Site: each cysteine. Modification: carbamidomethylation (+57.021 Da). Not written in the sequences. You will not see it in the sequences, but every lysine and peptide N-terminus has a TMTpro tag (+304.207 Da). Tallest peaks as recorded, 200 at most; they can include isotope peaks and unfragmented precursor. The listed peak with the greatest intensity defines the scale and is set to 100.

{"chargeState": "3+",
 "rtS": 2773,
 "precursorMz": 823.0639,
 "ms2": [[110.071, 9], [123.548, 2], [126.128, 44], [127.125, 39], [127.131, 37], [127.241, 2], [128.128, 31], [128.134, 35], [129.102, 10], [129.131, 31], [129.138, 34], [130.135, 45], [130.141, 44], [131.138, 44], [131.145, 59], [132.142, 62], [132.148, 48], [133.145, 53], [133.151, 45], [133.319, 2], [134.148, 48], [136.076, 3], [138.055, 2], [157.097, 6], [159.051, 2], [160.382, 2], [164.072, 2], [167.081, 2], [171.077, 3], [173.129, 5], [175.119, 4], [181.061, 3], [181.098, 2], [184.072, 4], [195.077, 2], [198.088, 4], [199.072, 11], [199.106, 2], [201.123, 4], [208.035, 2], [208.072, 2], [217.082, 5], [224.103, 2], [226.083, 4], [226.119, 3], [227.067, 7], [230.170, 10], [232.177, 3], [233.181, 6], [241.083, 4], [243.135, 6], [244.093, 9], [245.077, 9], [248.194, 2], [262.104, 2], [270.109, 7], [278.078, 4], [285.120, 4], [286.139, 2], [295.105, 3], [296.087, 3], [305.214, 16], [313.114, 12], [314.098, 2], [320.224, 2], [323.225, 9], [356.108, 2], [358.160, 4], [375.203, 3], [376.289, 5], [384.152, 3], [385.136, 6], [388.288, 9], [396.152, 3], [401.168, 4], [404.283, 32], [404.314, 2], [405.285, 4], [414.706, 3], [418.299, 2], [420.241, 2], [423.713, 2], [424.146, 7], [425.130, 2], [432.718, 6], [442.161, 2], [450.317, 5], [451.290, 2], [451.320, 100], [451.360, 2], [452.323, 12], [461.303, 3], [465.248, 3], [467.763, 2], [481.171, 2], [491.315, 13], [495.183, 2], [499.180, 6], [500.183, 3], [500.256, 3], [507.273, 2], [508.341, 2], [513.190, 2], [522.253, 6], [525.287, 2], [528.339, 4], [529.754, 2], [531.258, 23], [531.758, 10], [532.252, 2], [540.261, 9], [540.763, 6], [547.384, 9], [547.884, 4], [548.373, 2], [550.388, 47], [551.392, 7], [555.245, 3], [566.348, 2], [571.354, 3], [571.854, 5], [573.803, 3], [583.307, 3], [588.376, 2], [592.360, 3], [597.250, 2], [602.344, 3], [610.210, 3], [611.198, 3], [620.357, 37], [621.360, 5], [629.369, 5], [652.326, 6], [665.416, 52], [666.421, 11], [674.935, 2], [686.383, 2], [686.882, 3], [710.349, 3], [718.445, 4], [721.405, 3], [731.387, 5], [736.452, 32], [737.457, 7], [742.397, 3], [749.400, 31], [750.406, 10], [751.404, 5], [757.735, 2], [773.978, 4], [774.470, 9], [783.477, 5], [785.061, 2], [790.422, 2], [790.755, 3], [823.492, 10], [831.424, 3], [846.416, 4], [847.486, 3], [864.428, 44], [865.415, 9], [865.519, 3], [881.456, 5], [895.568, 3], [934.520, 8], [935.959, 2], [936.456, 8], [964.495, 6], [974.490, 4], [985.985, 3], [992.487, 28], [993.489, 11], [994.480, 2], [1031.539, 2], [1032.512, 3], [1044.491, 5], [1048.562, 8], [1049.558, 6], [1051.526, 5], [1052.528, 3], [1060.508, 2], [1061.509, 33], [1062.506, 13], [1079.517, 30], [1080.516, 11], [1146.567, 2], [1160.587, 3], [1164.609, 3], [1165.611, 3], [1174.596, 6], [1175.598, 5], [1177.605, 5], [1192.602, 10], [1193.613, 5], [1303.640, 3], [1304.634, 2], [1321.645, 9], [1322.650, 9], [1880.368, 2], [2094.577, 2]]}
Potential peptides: {"VSEEDQSLENS(+79.97)EADVK": "near certain"}
Elemental formula: C87[13C]14H166N21[15N]4O43P; Theoretical neutral mass: 2466.1660 Da; Precursor error: +1.6 ppm; Bond coverage: 13 of 15; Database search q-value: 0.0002; Taxon: Homo sapiens; Observed mass: 2466.170 Da; Order not fixed by the main ion series: N10-E12
Interpreted peaks: 451.32 -> y1 | 132.14 -> reporter ion | 131.15 -> reporter ion | 133.15 -> reporter ion | 665.42 -> y3 | 132.15 -> reporter ion | 134.15 -> reporter ion | 550.39 -> y2 | 133.15 -> reporter ion | 130.14 -> reporter ion | 864.43 -> b5 | 130.14 -> reporter ion | 126.13 -> reporter ion | 131.14 -> reporter ion | 127.13 -> reporter ion | 127.13 -> reporter ion | 620.36 -> b3 | 128.13 -> reporter ion | 129.14 -> reporter ion | 1061.51 -> b7-H2O | 736.45 -> y4 | 404.28 -> b1 | 749.40 -> b4 | 129.13 -> reporter ion | 128.13 -> reporter ion | 1079.52 -> b7 | 992.49 -> b6 | 305.21 -> cleaved tag | 1062.51 -> b7-H2O iso1 | 491.32 -> b2 | 452.32 -> y1 iso1 | 666.42 -> y3 iso1 | 993.49 -> b6 iso1 | 199.07 -> internal-SE-H2O | 1080.52 -> b7 iso1 | 1192.60 -> b8 | 750.41 -> b4 iso1 | 1321.65 -> b9 | 1322.65 -> b9 iso1 | 245.08 -> internal-ED | 244.09 -> internal-DQ | 934.52 -> y6-H3PO4 | 1048.56 -> y7-H3PO4 | 551.39 -> y2 iso1 | 227.07 -> internal-ED-H2O | 737.46 -> y4 iso1 | 964.50 -> a6 | 1049.56 -> y7-H3PO4 iso1 | 243.14 -> internal-LE | 1174.60 -> b8-H2O | 621.36 -> b3 iso1 | 1051.53 -> a7 | 173.13 -> internal-SL-CO | 376.29 -> a1 | 1193.61 -> b8 iso1 | 1177.61 -> y8-H3PO4 | 751.40 -> b4 iso2 | 1175.60 -> b8-H2O iso1 | 731.39 -> b4-H2O | 217.08 -> internal-SE | 718.45 -> y4-H2O | 846.42 -> b5-H2O | 201.12 -> internal-SL | 405.29 -> b1 iso1 | 1052.53 -> a7 iso1 | 721.41 -> a4 | 1164.61 -> a8 | 1165.61 -> a8 iso1 | 1303.64 -> b9-H2O | 602.34 -> b3-H2O | 847.49 -> y5-H2O | 592.36 -> a3 | 286.14 -> internal-ADV | 467.76 -> y6-H3PO4^2+ | 1304.63 -> b9-H2O iso1

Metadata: The biological material was derived from Homo sapiens. Sample details: strain: HEC-50B; material: cells; time: 12 days culture; extract: phosphopeptides (Fe-NTA enrichment); mixed conditions: wild type and MAPK14 knockout, 2D monolayer and 3D spheroid; fraction: 3. The peptides come from proteins digested with trypsin. The fragmentation method was HCD, and the measurements were made on Orbitrap Exploris 480.